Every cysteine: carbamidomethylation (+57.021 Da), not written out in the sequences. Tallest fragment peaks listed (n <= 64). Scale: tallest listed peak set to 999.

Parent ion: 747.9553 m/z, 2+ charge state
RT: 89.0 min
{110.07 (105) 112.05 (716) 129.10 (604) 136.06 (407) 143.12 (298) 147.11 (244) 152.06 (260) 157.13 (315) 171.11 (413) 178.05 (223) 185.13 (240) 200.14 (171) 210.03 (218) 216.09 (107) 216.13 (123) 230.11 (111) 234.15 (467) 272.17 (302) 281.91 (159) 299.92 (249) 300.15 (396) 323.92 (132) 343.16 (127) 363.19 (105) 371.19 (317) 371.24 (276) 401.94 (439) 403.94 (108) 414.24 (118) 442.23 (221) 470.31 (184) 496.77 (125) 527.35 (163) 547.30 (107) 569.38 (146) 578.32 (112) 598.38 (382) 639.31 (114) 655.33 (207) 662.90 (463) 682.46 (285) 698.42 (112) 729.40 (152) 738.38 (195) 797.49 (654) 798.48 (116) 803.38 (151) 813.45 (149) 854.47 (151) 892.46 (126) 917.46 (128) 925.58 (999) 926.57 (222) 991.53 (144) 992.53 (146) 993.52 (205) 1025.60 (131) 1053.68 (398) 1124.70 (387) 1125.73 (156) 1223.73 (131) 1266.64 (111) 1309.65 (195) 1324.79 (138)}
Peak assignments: 272.17 (y2 +PR) | 371.24 (y3 +V) | 470.31 (y4 +V) | 569.38 (y5 +V) | 682.46 (y6 +L) | 797.49 (y7 +D) | 925.58 (y8 +K) | 1053.68 (y9 +K) | 527.35 (y9^2) | 1124.70 (y10 +A) | 598.38 (y11^2 +A) | 1324.79 (y12 +E) | 662.90 (y12^2) | 171.11 (b2 +AV) | 300.15 (b3 +E) | 371.19 (b4 +A) | 442.23 (b5 +A) | 698.42 (b7 +KK) | 813.45 (b8 +D) | 1025.60 (b10 +LV) | 1223.73 (b12 +VV) | 143.12 (a2) | 414.24 (a5) | 200.14 (int. AK)
Hits:
#1 AVEAAKKDLVVVPR - 0.99
Mods: none; Formula: C67H119N19O19; Theoretical neutral mass: 1493.8930 Da; Precursor error: +2.1 ppm; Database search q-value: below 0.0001; Protein match: Small ribosomal subunit protein uS5 (rpsE, P66578); Taxon: Staphylococcus aureus; Order not fixed by the main ion series: A1-V2, P13-R14

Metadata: Organism: Staphylococcus aureus. Sample conditions: material: cytoplasmic proteins; method: label-free nanoLC-MS/MS. Proteins were subjected to digestion with trypsin.